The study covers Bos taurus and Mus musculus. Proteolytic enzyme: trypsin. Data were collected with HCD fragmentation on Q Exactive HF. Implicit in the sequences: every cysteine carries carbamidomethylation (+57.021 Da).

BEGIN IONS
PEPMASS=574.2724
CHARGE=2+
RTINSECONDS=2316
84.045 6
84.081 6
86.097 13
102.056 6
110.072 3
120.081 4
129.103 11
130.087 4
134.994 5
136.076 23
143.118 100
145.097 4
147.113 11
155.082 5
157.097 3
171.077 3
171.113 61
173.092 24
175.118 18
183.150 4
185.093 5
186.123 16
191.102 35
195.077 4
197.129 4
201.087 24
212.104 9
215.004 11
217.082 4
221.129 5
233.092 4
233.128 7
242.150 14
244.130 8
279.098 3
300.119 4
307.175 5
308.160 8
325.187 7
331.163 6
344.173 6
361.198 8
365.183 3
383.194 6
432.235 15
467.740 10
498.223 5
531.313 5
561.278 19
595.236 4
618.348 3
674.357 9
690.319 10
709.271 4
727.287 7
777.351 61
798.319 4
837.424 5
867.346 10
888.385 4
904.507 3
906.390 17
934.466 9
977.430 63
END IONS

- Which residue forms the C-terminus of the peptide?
  Arginine, written R.

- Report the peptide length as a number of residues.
  The peptide is 10 residues long.

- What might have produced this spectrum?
  AVAESEEAWR [firm]

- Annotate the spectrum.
  143.12: a2; 977.43: y8; 171.11: b2; 777.35: y6; 173.09: int AE-CO; 201.09: int AE; 561.28: y4; 175.12: y1; 906.39: y7; 432.24: y3; 242.15: b3; 690.32: y5; 361.20: y2; 344.17: y2-NH3; 84.05: Imm-E-H2O; 102.06: Imm-E; 888.39: y7-H2O; 217.08: int ES

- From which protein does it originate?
  Rootletin (Crocc, Q8CJ40, Mus musculus), residues 1552 to 1561.